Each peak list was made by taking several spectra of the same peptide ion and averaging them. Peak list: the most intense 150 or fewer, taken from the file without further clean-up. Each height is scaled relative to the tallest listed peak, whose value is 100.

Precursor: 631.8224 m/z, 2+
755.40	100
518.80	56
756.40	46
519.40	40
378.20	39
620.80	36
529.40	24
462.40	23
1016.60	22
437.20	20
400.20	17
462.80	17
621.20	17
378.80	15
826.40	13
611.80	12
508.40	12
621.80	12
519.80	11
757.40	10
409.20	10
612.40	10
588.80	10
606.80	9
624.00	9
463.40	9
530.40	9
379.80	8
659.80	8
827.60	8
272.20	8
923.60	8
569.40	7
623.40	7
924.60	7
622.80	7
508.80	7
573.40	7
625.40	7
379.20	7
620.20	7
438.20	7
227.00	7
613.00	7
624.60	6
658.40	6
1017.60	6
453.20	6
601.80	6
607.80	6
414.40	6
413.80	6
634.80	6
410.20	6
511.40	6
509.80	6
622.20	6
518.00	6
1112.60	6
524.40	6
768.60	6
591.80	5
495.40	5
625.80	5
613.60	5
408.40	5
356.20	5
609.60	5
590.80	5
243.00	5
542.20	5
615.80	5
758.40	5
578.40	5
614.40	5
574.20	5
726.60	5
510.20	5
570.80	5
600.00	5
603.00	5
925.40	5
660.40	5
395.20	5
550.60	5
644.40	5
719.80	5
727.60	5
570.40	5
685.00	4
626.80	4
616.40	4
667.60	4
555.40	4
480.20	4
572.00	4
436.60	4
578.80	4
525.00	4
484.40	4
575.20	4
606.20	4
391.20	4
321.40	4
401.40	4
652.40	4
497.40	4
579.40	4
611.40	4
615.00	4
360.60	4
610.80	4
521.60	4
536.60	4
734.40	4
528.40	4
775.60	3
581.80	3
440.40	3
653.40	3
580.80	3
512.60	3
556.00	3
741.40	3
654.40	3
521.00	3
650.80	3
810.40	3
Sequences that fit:
1. Q(-17.03)DLPAPEEKPR, almost certain, 99%
Elemental formula: C55H87N15O19; Calculated mass: 1261.6303 Da; Bond coverage: 8 of 10
Assignments: b2 = 227.00, y2 = 272.20, y6²⁺ = 378.20, y3 = 400.20, y3 isotope = 401.40, a4 = 409.20, b4 = 437.20, b4 isotope = 438.20, y8²⁺ = 462.40, b5 = 508.40, y9²⁺ = 518.80, y4 = 529.40, y4 isotope = 530.40, y5 = 658.40, b7 = 734.40, y6 = 755.40, y6 isotope = 756.40, y7 = 826.40, y7 isotope = 827.60

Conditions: Species: Danio rerio. Fragmentation by CID. Fragment m/z values are accurate only to about 0.5.